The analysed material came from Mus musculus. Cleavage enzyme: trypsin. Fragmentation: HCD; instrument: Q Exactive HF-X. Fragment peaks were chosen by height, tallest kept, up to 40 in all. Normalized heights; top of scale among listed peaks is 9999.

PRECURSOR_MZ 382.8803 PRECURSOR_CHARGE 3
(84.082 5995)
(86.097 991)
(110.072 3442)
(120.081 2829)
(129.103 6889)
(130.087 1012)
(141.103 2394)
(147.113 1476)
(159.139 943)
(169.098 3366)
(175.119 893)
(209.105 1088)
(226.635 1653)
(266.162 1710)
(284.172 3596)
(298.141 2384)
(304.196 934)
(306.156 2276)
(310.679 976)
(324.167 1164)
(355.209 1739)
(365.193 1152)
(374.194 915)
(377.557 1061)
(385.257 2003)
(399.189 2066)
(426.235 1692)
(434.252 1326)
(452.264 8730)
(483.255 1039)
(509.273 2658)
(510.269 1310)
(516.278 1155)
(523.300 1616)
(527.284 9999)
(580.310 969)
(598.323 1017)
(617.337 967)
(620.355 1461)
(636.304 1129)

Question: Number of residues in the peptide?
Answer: The peptide has 11 residues.

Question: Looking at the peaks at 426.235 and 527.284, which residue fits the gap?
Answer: The observed gap, 101.049, agrees with the residue mass of threonine (T), 101.048.

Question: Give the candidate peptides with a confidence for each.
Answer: KPAETPAPAHK
Conf.: 0.99

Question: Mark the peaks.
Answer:
y1 +K	147.113
y2 +H	284.172
y3 +A	355.209
y4 +P	452.264
y4++	226.635
y5 +A	523.300
y6 +P	620.355
y6++	310.679
b4	426.235
b5 +T	527.284
y1-H2O	129.103
y1-NH3	130.087
y2-H2O	266.162
y4-H2O	434.252
b5-H2O	509.273
PA-CO internal	141.103
PA internal	169.098
AH internal	209.105
PAE internal	298.141
PAH internal	306.156
PAET internal	399.189
imm. K-NH3	84.082
imm. H	110.072

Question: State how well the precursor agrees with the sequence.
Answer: Compared with the calculated m/z (382.8804), the error amounts to -0.2 ppm.

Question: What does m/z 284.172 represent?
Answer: That's y2 at m/z 284.172, in other words the last 2 residues (HK), charge 1+.

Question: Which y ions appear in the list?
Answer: y1, y2, y3, y4, y5 and y6.

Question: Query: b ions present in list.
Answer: b4 and b5.